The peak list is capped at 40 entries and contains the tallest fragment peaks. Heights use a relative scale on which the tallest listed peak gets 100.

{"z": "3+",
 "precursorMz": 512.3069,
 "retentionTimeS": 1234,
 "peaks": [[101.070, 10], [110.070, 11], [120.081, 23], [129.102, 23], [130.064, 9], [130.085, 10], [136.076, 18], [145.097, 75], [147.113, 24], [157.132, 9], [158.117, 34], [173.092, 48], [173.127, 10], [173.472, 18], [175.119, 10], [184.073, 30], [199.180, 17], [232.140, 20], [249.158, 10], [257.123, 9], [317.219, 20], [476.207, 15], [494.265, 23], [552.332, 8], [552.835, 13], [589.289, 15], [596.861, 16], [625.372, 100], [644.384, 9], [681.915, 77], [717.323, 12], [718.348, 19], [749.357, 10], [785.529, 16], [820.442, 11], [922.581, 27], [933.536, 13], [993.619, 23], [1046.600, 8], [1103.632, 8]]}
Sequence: TAIGAQAHK[GG]LLGLK [0.99]
Mods: a diglycine remnant of ubiquitin on K9 | Bond coverage: 8 of 13 | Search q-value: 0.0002 | Protein match: Voltage-dependent calcium channel gamma-like subunit (Tmem37, Q9JJV3) | Species: Mus musculus | Observed mass: 1533.899 Da
Peak annotations:
m/z 147.113: y1
m/z 317.219: y3
m/z 785.529: y6
m/z 922.581: y7
m/z 993.619: y8
m/z 596.861: y10++
m/z 625.372: y11++
m/z 681.915: y12++
m/z 173.092: b2
m/z 129.102: y1-H2O
m/z 130.085: y1-NH3
m/z 552.835: y9-NH3++
m/z 145.097: a2
m/z 257.123: internal GAQ
m/z 101.070: imm Q
m/z 110.070: imm H

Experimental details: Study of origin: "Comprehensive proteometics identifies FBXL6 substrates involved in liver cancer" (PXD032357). The sample comes from Mus musculus. Recorded for this sample: material: liver tissue; health: hepatocellular carcinoma. enzyme=trypsin. How were the spectra acquired? On Orbitrap Fusion, using HCD.